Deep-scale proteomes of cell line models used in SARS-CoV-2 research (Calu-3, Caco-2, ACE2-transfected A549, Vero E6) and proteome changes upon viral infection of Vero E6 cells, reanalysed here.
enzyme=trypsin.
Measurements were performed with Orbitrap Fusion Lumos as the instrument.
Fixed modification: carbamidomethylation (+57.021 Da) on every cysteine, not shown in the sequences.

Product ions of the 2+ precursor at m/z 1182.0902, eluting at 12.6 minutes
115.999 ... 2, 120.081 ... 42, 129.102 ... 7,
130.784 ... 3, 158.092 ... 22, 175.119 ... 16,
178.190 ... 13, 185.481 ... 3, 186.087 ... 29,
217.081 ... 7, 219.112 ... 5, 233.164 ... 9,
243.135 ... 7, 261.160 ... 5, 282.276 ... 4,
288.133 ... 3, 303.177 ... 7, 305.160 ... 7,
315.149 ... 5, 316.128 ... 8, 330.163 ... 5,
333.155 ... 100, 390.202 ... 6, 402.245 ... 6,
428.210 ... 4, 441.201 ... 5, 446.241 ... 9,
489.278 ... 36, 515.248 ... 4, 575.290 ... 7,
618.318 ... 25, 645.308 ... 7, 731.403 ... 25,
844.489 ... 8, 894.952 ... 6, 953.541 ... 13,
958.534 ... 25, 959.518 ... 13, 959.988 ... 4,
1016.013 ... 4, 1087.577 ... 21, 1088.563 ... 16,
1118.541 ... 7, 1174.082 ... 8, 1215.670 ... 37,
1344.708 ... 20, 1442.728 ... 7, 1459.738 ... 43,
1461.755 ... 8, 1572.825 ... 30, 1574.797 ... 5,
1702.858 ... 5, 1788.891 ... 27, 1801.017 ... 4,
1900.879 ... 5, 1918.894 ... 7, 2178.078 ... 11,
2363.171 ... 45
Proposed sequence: NAFLESELDEKENLLESVQR
ID confidence: 99%
Alternative assignments: none
Molecular formula: C101H163N27O38
Matched intensity: 80%
Bonds covered: 17 of 19
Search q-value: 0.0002
Stretches of unproven order: N1-A2, S6-E7
Peak annotations: 120.081 imm(F) | 158.092 a2 | 175.119 y1 | 186.087 b2 | 217.081 int(ES) | 219.112 int(AF) | 233.164 int(FL-CO) | 243.135 int(LE) | 261.160 int(FL) | 303.177 y2 | 305.160 a3 | 315.149 b3-H2O | 316.128 b3-NH3 | 330.163 int(LES) | 333.155 b3 | 390.202 int(FLE) | 402.245 y3 | 446.241 b4 | 489.278 y4 | 618.318 y5 | 731.403 y6 | 844.489 y7 | 894.952 y15^2+ | 958.534 y8 | 1016.013 y17^2+ | 1087.577 y9 | 1215.670 y10 | 1344.708 y11 | 1459.738 y12 | 1572.825 y13 | 1788.891 y15 | 2178.078 y18 | 2363.171 precursor